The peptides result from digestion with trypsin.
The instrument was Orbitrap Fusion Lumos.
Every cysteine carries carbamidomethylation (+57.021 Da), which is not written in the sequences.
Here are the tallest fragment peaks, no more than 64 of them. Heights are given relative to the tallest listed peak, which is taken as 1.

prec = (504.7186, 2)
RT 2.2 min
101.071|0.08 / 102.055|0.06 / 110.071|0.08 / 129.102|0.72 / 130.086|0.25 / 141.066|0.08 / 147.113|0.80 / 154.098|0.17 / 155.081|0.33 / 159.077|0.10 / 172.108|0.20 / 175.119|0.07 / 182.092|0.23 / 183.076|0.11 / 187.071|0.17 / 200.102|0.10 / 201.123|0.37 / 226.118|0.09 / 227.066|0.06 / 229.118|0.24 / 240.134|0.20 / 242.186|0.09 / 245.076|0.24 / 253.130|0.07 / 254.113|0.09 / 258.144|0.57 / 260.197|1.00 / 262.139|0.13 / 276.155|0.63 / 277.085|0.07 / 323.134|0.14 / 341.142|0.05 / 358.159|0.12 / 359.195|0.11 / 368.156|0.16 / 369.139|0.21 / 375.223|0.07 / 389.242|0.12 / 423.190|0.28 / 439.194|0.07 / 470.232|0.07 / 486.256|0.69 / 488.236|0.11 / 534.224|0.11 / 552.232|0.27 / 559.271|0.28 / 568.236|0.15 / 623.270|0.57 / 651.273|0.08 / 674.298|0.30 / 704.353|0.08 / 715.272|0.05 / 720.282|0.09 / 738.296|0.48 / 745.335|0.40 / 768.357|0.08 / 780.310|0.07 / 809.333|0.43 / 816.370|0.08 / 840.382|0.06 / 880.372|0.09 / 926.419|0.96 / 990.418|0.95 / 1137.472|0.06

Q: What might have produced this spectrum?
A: QAADAEM[Oxidation]EK [firm, 99%]

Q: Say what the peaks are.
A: 147.113 is y1+, 276.155 is y2+, 423.190 is y3+, 552.232 is y4+, 623.270 is y5+, 738.296 is y6+, 809.333 is y7+, 880.372 is y8+, 200.102 is b2+, 129.102 is y1-H2O+, 130.086 is y1-NH3+, 258.144 is y2-H2O+, 488.236 is y4-CH4SO+, 534.224 is y4-H2O+, 559.271 is y5-CH4SO+, 674.298 is y6-CH4SO+, 720.282 is y6-H2O+, 745.335 is y7-CH4SO+, 816.370 is y8-CH4SO+, 182.092 is b2-H2O+, 183.076 is b2-NH3+, 253.130 is b3-H2O+, 254.113 is b3-NH3+, 368.156 is b4-H2O+, 369.139 is b4-NH3+, 439.194 is b5-H2O+, 568.236 is b6-H2O+, 715.272 is b7-H2O+, 101.071 is a1+, 172.108 is a2+, 102.055 is imm(E)

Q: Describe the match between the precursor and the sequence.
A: Against the calculated m/z of 504.7188, the error is -0.3 ppm.

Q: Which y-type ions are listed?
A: y1, y2, y3, y4, y5, y6, y7 and y8.

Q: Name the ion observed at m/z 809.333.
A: Peak m/z 809.333 -> y7+: the last 7 residues (ADAEMEK), charge 1+.